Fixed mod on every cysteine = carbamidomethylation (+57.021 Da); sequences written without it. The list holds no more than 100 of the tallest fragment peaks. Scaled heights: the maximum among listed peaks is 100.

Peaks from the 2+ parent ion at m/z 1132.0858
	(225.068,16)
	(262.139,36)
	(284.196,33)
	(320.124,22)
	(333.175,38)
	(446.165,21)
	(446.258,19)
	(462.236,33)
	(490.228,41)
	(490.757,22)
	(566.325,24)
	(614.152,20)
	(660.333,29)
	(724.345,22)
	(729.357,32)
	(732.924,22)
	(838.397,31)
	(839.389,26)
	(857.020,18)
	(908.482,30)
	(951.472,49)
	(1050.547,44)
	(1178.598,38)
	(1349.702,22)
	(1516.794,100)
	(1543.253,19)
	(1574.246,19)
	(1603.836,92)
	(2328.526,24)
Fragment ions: y2+ at 262.139, LK(ac) internal at 284.196, FGD internal at 320.124, y3+ at 333.175, y4+ at 446.258, a5+ at 462.236, b5+ at 490.228, PAGLQV internal at 566.325, b6+ at 660.333, y6+ at 724.345, b7-H2O+ at 729.357, y7+ at 838.397, y8+ at 951.472, y9+ at 1050.547, y10+ at 1178.598, y14+ at 1516.794, y15+ at 1603.836
Likeliest peptide: GFGDLK(ac)SPAGLQVLNDYLADK
Estimated probability: 0.99
Close rivals: none
Chemical formula: C102H159N25O33 | Calculated mass: 2262.1532 Da | Error: +1.7 ppm | Explained intensity: 72% | Bond coverage: 11 of 20 | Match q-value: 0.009 | Order not shown by the fragments: G1-L5, P8-L11, D16-Y17, D20-K21

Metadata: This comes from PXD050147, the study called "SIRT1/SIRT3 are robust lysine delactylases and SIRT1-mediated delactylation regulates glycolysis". The sample under study is from Homo sapiens. Conditions of this sample: strain: HepG2; material: cells; health: hepatoblastoma; genotype: wild type; extract: lysine acetylation peptide enrichment (pan anti-Kac). Digestion enzyme: trypsin. Fragmentation by HCD; spectra measured on Q Exactive HF.